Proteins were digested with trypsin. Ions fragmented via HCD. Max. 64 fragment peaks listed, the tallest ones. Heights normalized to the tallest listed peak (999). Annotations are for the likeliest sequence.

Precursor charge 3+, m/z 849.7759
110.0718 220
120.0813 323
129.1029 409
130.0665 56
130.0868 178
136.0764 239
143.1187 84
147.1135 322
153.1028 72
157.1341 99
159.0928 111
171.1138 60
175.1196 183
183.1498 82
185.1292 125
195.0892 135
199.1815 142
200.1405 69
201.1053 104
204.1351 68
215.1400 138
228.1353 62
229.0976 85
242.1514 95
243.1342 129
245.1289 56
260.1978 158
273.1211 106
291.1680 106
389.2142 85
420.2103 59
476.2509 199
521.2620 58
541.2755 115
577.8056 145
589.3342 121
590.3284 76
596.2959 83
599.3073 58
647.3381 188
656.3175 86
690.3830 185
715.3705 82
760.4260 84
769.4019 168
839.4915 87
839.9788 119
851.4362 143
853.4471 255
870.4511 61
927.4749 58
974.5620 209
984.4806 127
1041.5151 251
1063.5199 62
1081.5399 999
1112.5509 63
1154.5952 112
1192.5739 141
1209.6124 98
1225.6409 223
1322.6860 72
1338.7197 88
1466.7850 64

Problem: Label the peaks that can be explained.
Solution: imm. H = 110.0718, imm. F = 120.0813, y1-H2O+ = 129.1029, y1-NH3+ = 130.0868, imm. Y = 136.0764, internal LG-CO = 143.1187, y1+ = 147.1135, internal LA-CO = 157.1341, internal LG = 171.1138, internal LA = 185.1292, b2+ = 195.0892, internal NL-CO = 200.1405, internal IT = 215.1400, internal NL = 228.1353, internal LQ = 242.1514, internal TGN = 273.1211, y4+ = 389.2142, y5+ = 476.2509, b11++ = 521.2620, y10++ = 541.2755, b12++ = 577.8056, y6+ = 589.3342, y11-H2O++ = 596.2959, b7+ = 656.3175, y7+ = 690.3830, b8+ = 769.4019, y8+ = 853.4471, b9+ = 870.4511, b10+ = 927.4749, y9+ = 984.4806, b11+ = 1041.5151, y10-H2O+ = 1063.5199, y10+ = 1081.5399, b12+ = 1154.5952, y11-NH3+ = 1192.5739, y11+ = 1209.6124, b13+ = 1225.6409, y12+ = 1322.6860, b14+ = 1338.7197, b15+ = 1466.7850

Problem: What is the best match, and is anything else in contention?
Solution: GHLGSFGITGNLALQPMYTLSGGQK (confident)

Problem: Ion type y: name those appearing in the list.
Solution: y1, y4, y5, y6, y7, y8, y9, y10, y11 and y12.